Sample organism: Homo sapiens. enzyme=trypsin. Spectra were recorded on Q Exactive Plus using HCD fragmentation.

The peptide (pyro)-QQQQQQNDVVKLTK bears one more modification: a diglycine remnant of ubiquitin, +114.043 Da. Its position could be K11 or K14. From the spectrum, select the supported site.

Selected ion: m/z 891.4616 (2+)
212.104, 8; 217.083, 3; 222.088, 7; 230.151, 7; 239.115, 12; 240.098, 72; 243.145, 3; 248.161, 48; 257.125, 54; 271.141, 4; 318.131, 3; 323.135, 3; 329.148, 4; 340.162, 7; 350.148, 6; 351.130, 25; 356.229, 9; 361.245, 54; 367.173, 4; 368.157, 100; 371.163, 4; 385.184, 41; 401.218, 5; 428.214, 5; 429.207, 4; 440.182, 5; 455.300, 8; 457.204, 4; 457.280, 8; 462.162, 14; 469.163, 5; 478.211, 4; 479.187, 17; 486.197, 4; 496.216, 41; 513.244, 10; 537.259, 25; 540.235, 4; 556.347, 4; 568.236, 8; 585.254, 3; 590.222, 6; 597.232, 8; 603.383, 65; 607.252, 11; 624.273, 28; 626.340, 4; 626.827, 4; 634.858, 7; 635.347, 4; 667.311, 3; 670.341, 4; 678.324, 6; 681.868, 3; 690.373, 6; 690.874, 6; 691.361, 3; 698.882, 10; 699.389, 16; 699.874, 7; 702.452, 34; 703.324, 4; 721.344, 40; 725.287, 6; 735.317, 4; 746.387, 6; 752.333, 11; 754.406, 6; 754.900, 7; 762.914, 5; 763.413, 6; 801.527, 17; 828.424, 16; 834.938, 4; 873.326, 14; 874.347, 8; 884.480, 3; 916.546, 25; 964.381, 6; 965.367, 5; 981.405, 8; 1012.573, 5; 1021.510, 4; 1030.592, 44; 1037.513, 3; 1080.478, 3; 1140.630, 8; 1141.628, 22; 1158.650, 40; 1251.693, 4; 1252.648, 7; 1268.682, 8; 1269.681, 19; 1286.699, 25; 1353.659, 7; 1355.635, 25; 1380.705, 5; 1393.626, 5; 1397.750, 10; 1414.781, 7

When tested against y(2) at 248.161 and y(3) at 361.245, the placement at K11 holds and the placement at K14 does not. The peptide is (pyro)-QQQQQQNDVVK(gg)LTK, with the modification on K11.

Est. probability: 0.99
Interpreted peaks:
b(3) 368.157
b(2) 240.098
y(4) 603.383
y(3) 361.245
int. QQ 257.125
y(2) 248.161
y(8) 1030.592
int. QQQ 385.184
b(4) 496.216
y(9) 1158.650
y(5) 702.452
b(5) 624.273
b(3)-NH3 351.130
y(10) 1286.699
y(7) 916.546
y(9)-NH3 1141.628
y(10)-NH3 1269.681
b(4)-NH3 479.187
y(6) 801.527
y(11)-H2O²⁺+i 699.389
b(5)-NH3 607.252
b(6) 752.333
y(11)-NH3 1397.750
int. QQQQ 513.244
y(11)-H2O²⁺ 698.882
int. K(gg)L 356.229
a(2) 212.104
int. K(gg)LT 457.280
b(8) 981.405
y(9)-H2O 1140.630
int. VK(gg)L 455.300
a(3) 340.162
y(10)-H2O²⁺ 634.858
b(2)-H2O 222.088
y(2)-H2O 230.151
y(12)-H2O²⁺+i 763.413
b(3)-H2O 350.148
b(8)-NH3 964.381
y(12)-H2O²⁺ 762.914
y(8)-H2O 1012.573
int. NDVV 428.214
int. VK(gg)LT 556.347
int. NDV 329.148
y(10)-NH3²⁺ 635.347
int. QQND 486.197
int. QNDV 457.204
b(9) 1080.478